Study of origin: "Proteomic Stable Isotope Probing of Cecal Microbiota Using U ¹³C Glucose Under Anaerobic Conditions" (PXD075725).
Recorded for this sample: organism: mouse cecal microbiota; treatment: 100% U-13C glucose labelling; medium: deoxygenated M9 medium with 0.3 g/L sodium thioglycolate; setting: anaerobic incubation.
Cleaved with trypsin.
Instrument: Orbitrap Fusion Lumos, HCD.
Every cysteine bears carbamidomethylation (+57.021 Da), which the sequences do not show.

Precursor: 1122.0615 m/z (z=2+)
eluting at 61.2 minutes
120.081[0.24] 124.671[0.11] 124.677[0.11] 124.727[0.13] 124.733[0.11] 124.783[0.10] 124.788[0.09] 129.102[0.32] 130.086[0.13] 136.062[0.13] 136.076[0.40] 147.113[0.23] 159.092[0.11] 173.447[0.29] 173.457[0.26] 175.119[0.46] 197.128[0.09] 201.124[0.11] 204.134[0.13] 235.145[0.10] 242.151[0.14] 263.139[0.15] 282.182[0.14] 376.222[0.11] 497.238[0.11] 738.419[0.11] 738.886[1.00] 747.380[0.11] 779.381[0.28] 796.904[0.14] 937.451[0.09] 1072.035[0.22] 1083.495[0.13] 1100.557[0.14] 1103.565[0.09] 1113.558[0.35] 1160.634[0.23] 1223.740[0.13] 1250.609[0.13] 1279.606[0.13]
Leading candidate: VYLFEDCRPVPEVSYTIR
Certainty: high
PTMs: only the fixed ones; Formula: C102H155N25O30S; Theoretical neutral mass: 2242.1092 Da; Error: -0.4 ppm; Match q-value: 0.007; Order not shown by the fragments: V1-Y2, F4-D6, C7-R8, P9-V10, P11-E12, V13-I17
What each peak is: immonium F at 120.081, immonium Y at 136.076, y1 at 175.119, internal PV at 197.128, a2 at 235.145, b2 at 263.139, b3 at 376.222, y6 at 738.419, y12 2+ at 738.886, b8 at 1083.495, precursor-NH3 2+ at 1113.558, y10 at 1160.634, b10 at 1279.606